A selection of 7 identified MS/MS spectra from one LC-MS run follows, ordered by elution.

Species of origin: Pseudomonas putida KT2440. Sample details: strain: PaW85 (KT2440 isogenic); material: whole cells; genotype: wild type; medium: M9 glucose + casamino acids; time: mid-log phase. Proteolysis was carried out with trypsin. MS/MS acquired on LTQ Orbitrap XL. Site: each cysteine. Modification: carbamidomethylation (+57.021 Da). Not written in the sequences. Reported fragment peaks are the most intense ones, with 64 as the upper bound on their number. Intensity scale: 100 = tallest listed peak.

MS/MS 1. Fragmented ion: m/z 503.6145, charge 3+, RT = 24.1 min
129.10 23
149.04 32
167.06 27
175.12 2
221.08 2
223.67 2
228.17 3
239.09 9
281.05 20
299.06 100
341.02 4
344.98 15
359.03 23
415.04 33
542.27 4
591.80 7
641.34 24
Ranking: {"VKVVSGQHQDKQR": "fairly high"}
Calculated mass: 1507.8219 Da | Intensity explained: 12% | Bond coverage: 4 of 12 | Protein match: Iron-sulfur cluster-binding protein (PP_2641, Q88JK8) | Neutral mass: 1507.822 Da
Fragment assignments: 641.34 (y11++), 591.80 (y10++), 542.27 (y9++), 228.17 (b2+), 175.12 (y1+)

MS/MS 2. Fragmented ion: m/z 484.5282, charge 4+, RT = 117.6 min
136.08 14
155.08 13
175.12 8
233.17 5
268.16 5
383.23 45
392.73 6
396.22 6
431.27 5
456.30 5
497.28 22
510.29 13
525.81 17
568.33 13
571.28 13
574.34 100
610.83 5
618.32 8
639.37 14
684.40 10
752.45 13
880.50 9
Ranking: {"FITAQGAVPGIQLAHAGRK": "fairly high"}
Calculated mass: 1934.0850 Da | Intensity explained: 72% | Bond coverage: 8 of 18 | Protein match: Xenobiotic reductase (PP_1478, Q88MU0) | Neutral mass: 1934.084 Da
Fragment assignments: 574.34 (y11++), 383.23 (y11+++), 525.81 (y10++), 639.37 (y6+), 568.33 (y5+), 752.45 (y7+), 155.08 (int PG), 880.50 (y8+), 618.32 (b6+), 396.22 (int PGIQ), 233.17 (a2+), 268.16 (int AVP), 431.27 (y4+)

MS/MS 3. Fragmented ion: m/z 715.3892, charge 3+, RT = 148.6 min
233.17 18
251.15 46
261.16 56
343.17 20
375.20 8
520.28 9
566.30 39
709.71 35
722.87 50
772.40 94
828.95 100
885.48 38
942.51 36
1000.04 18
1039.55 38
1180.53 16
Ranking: {"RADGSIIRFDGNAAVLLNNK": "fairly high"}
Calculated mass: 2143.1498 Da | Intensity explained: 76% | Bond coverage: 7 of 19 | Protein match: Large ribosomal subunit protein uL14 (rplN, Q88QM5) | Neutral mass: 2143.146 Da
Fragment assignments: 828.95 (b16++), 772.40 (b15++), 261.16 (y2+), 722.87 (b14++), 566.30 (b10++), 885.48 (b17++), 942.51 (b18++), 709.71 (p-NH3+++), 343.17 (b3+), 375.20 (y3+)

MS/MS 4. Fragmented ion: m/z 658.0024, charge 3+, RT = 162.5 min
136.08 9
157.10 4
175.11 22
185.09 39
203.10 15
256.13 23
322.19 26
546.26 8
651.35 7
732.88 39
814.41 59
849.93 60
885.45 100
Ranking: {"TTAAYYQEILRNPEFR": "fairly high"}
Calculated mass: 1970.9850 Da | Intensity explained: 97% | Bond coverage: 6 of 15 | Protein match: Biotin carboxylase (pycA, Q88C36) | Neutral mass: 1970.985 Da
Fragment assignments: 885.45 (y14++), 849.93 (y13++), 814.41 (y12++), 732.88 (y11++), 185.09 (b2-H2O+), 322.19 (y2+), 256.13 (b3-H2O+), 175.11 (a2+), 203.10 (b2+), 136.08 (imm. Y), 651.35 (y10++)

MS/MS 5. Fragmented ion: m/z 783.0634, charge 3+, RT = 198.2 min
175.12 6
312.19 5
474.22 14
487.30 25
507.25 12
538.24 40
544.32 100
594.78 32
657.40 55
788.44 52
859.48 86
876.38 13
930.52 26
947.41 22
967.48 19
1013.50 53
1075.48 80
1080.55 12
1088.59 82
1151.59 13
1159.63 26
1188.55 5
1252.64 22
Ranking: {"EFRADEAGAQLAGTAAMIGALQR": "high"}
Calculated mass: 2346.1750 Da | Intensity explained: 83% | Bond coverage: 12 of 22 | Protein match: Protease HtpX (htpX, Q88LQ8) | Neutral mass: 2346.168 Da
Fragment assignments: 544.32 (y5+), 859.48 (y8+), 1088.59 (y11+), 1075.48 (b10+), 657.40 (y6+), 788.44 (y7+), 538.24 (b10++), 594.78 (b11++), 1159.63 (y12+), 930.52 (y9+), 487.30 (y4+), 947.41 (b9+), 474.22 (b9++), 876.38 (b8+), 175.12 (y1+), 1188.55 (b11+)

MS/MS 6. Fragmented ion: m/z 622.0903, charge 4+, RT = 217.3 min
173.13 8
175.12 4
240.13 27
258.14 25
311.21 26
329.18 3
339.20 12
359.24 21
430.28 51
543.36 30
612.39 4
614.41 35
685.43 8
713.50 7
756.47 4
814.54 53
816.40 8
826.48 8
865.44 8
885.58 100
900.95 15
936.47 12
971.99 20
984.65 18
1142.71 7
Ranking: {"KGSASTSASGPEAIRETVAAALAIAR": "fairly high"}
Calculated mass: 2484.3296 Da | Intensity explained: 35% | Bond coverage: 8 of 25 | Protein match: Regulatory protease (pmbA, Q88PA8) | Neutral mass: 2484.332 Da
Fragment assignments: 430.28 (y4+), 543.36 (y5+), 359.24 (y3+), 971.99 (b21++), 900.95 (b19++), 936.47 (b20++), 685.43 (y7+), 826.48 (y16++), 865.44 (b18++), 756.47 (y8+), 175.12 (y1+)
Another precursor seems to contribute: VGTVATVLQLLK (2+, m/z 621.39): 258.14 (b3+), 814.54 (y7+), 885.58 (y8+), 984.65 (y9+), 1142.71 (y11+)

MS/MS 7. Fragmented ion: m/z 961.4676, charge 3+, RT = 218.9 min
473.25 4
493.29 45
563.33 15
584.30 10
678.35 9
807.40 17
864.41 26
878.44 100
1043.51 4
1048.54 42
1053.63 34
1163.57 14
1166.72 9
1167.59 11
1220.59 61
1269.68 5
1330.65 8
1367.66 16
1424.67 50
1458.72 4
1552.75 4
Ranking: {"AKGHVPFLDMAYQGFGDGIAEDAFAVR": "fairly high"}
Calculated mass: 2881.3857 Da | Intensity explained: 83% | Bond coverage: 12 of 26 | Protein match: Aminotransferase (tyrB, Q88LG1) | Neutral mass: 2881.381 Da
Fragment assignments: 878.44 (y8+), 1220.59 (y12+), 1424.67 (y14+), 493.29 (b5+), 1048.54 (y10+), 807.40 (y7+), 1367.66 (y13+), 563.33 (y5+), 1163.57 (y11+), 1167.59 (b11+), 584.30 (b11++), 678.35 (y6+), 1330.65 (b12+), 1552.75 (y15+), 1458.72 (b13+)